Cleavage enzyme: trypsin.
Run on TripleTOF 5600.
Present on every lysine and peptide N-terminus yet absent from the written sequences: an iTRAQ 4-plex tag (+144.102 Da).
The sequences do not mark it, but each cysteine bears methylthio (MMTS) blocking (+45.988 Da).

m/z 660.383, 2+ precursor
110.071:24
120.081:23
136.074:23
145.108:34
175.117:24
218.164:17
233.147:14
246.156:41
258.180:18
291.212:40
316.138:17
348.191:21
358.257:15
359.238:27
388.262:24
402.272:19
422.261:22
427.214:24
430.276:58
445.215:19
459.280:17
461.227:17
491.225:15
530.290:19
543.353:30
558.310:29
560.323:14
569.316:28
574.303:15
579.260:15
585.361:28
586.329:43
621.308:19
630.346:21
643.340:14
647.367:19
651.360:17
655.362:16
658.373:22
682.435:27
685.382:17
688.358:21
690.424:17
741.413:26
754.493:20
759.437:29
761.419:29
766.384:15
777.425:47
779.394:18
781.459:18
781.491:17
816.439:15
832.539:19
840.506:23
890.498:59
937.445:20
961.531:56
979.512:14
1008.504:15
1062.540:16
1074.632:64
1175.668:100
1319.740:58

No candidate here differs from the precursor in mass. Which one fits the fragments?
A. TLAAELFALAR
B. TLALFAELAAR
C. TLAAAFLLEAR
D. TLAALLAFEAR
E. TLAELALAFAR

B
Matches (b and y ions) = 9 for A, 11 for B, 7 for C, 7 for D and 7 for E.

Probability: 99%
Fragment ions:
* 120.081 = imm F
* 145.108 = tag ion
* 175.117 = y1+
* 218.164 = a1+
* 246.156 = b1+
* 359.238 = b2+
* 402.272 = a3+
* 430.276 = b3+
* 543.353 = b4+
* 630.346 = y6+
* 690.424 = b5+
* 777.425 = y7+
* 890.498 = b7+
* 961.531 = y9+
* 1074.632 = b9+